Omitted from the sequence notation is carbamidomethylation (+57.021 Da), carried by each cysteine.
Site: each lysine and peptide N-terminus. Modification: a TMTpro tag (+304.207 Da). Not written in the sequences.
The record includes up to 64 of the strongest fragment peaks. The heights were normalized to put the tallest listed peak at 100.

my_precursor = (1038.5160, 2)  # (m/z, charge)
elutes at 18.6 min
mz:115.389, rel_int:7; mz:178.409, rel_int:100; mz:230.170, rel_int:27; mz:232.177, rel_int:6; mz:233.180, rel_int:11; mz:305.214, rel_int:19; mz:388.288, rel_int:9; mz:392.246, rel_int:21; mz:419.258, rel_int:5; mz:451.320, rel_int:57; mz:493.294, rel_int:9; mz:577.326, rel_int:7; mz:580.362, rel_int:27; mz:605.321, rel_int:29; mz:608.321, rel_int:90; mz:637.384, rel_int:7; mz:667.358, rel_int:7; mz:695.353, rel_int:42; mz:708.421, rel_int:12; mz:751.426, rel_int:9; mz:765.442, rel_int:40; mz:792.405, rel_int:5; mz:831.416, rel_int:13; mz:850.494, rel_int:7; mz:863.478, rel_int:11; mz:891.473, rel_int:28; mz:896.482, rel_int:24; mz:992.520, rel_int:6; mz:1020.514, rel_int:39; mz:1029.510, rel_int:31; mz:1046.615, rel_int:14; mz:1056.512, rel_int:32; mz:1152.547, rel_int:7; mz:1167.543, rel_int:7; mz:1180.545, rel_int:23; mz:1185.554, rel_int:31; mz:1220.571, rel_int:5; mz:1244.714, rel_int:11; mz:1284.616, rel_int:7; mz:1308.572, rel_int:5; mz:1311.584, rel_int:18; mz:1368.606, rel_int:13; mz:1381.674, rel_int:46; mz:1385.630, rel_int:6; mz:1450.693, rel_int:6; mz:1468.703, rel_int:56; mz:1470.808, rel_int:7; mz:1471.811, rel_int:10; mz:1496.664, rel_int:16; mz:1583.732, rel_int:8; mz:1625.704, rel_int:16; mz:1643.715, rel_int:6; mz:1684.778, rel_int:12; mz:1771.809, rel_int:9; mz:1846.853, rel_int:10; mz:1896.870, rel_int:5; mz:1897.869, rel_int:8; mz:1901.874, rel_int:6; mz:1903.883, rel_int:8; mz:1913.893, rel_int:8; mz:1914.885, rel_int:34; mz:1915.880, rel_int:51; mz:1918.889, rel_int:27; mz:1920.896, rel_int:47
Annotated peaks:
ion	m/z
y1 +K	451.320
y2 +E	580.362
y3 +Q	708.421
y4 +G	765.442
y5 +M	896.482
y6 +C	1056.512
y7 +E	1185.554
y8 +V	1284.616
y9 +P	1381.674
y10 +S	1468.703
y11 +D	1583.732
y12 +T	1684.778
b1 +S	392.246
b2 +T	493.294
b3 +D	608.321
b4 +S	695.353
b5 +P	792.405
b6 +V	891.473
b7 +E	1020.514
b8 +C	1180.545
b9 +M	1311.584
b10 +G	1368.606
b11 +Q	1496.664
b12 +E	1625.704
y7-H2O	1167.543
y10-H2O	1450.693
a4	667.358
a6	863.478
a7	992.520
a8	1152.547
precursor-H2O^2	1029.510
intact tag	305.214
Best match: STDSPVECMGQEK
How sure: confident, 99%
Mods: only the fixed ones
Precursor mass error: +0.7 ppm
Protein match: Tissue factor (F3, P13726)
Species: Homo sapiens
Neutral mass: 2075.017 Da

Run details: The sample was obtained from Homo sapiens. Sample details: strain: HCT116; material: cell lysate; extract: soluble fraction after 48-58 °C heat gradient; multiplexed treatments: water control, O-acetyl-ADP-ribose, ADP-ribose, nicotinamide, NAD, AMP (1 mM each). Digested with trypsin. How were the spectra acquired? On Orbitrap Fusion Lumos, using HCD.